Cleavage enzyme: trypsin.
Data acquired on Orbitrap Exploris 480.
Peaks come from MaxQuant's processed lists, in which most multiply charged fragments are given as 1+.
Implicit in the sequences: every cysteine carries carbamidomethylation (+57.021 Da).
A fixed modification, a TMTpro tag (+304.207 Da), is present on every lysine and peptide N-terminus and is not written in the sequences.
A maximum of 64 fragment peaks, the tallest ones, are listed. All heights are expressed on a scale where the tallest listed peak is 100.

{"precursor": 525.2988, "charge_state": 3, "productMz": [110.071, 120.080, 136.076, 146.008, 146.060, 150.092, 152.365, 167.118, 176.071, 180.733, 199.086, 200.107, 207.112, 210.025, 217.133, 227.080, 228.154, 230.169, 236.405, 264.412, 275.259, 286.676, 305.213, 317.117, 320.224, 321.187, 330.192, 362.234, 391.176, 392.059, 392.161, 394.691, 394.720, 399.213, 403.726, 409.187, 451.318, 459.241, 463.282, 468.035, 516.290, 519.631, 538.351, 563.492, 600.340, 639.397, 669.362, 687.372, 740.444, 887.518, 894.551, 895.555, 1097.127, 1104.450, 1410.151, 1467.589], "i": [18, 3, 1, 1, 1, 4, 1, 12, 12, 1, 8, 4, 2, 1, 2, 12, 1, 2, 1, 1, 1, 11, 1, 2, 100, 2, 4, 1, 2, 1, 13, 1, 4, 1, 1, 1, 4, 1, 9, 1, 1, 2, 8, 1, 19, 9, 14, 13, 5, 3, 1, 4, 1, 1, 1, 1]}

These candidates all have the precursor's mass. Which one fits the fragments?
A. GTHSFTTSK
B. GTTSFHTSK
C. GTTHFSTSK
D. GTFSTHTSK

(A)

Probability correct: 99%
Peak assignments: 110.071 (Imm-H); 120.080 (Imm-F); 305.213 (cleaved tag); 362.234 (b_1); 451.318 (y_1); 459.241 (b_6-H2O++); 463.282 (b_2); 538.351 (y_2); 600.340 (b_3); 639.397 (y_3); 669.362 (b_4-H2O); 687.372 (b_4); 740.444 (y_4); 887.518 (y_5)